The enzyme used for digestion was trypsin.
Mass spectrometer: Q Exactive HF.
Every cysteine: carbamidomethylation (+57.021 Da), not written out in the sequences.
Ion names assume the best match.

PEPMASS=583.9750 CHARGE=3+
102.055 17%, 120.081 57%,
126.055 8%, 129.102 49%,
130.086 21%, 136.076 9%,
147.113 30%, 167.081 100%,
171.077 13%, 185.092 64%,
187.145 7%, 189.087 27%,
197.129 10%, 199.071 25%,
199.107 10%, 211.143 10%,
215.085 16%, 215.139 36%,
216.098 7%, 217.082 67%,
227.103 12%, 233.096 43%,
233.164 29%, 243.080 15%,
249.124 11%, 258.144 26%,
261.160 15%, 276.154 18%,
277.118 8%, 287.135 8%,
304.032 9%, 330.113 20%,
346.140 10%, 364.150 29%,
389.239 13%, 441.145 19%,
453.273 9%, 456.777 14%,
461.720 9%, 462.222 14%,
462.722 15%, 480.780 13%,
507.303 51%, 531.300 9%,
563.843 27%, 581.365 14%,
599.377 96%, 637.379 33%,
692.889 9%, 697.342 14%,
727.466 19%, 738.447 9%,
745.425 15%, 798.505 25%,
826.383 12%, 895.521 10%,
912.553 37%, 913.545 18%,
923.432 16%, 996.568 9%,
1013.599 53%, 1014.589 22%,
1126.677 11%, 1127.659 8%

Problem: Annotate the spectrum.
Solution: y5 (599.377) | internal-SE (217.082) | Imm-F (120.081) | y9 (1013.599) | y9++ (507.303) | y1-H2O (129.102) | a2 (233.096) | y8 (912.553) | internal-LT (215.139) | y11++ (637.379) | y1 (147.113) | internal-SEF (364.150) | internal-FL-CO (233.164) | y10++ (563.843) | internal-SE-CO (189.087) | y2-H2O (258.144) | internal-SE-H2O (199.071) | y7 (798.505) | y1-NH3 (130.086) | b3-H2O (330.113) | y6 (727.466) | y2 (276.154) | a1 (102.055) | y13++ (745.425) | internal-FL (261.160) | b2-H2O (243.080) | y8++ (456.777) | y5-H2O (581.365) | y3 (389.239) | y10 (1126.677) | internal-EF-CO (249.124) | y8-NH3 (895.521) | internal-SEF-H2O (346.140) | internal-PL (211.143) | internal-LT-H2O (197.129) | internal-PLLE (453.273) | y9-NH3 (996.568) | y12-H2O++ (692.889) | internal-EF (277.118) | internal-TNA (287.135) | internal-TN (216.098) | internal-LT-CO (187.145)

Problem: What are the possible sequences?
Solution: EMSEFLTNAKPLLEK [very high]

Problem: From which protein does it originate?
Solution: ATP-dependent metallopeptidase HflB (ftsH_1, A0AAI8MNX5), residues 522 to 536.

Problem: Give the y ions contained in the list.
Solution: y1, y2, y3, y5, y6, y7, y8, y9, y10, y11 and y13.

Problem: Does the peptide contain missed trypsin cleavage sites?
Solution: No missed sites.

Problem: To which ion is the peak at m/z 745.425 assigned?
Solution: m/z: 745.425 | Ion: y13++ | Description: the last 13 residues (SEFLTNAKPLLEK), charge 2+